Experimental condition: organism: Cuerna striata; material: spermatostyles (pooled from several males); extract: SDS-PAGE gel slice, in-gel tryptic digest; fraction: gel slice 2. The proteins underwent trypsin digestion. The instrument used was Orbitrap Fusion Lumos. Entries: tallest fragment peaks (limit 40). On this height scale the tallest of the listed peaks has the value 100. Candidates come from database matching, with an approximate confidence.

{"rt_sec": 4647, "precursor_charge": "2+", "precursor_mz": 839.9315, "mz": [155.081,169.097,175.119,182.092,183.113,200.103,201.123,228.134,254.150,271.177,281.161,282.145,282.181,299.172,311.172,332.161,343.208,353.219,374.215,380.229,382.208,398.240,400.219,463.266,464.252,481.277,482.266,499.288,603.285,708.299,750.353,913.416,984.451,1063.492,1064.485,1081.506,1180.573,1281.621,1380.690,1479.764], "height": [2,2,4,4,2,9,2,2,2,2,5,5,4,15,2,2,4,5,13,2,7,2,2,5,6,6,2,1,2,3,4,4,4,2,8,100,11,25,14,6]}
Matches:
- QAVVTVPAYFNDAQR [0.99]
Modifications: none; Elemental formula: C75H115N21O23; Calculated monoisotopic mass: 1677.8475 Da; Precursor error: +0.6 ppm; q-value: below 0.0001; Measured neutral mass: 1677.848 Da
Annotated peaks: y(1) at 175.119 | y(3) at 374.215 | y(5) at 603.285 | y(6) at 750.353 | y(7) at 913.416 | y(8) at 984.451 | y(9) at 1081.506 | y(10) at 1180.573 | y(11) at 1281.621 | y(12) at 1380.690 | y(13) at 1479.764 | b(2) at 200.103 | b(3) at 299.172 | b(4) at 398.240 | b(5) at 499.288 | y(9)-H2O at 1063.492 | y(9)-NH3 at 1064.485 | b(2)-H2O at 182.092 | b(3)-H2O at 281.161 | b(3)-NH3 at 282.145 | b(4)-H2O at 380.229 | b(5)-H2O at 481.277 | b(5)-NH3 at 482.266 | a(3) at 271.177 | int(PA) at 169.097 | int(VT-H2O) at 183.113 | int(VT) at 201.123 | int(PAY) at 332.161 | int(PAYFND) at 708.299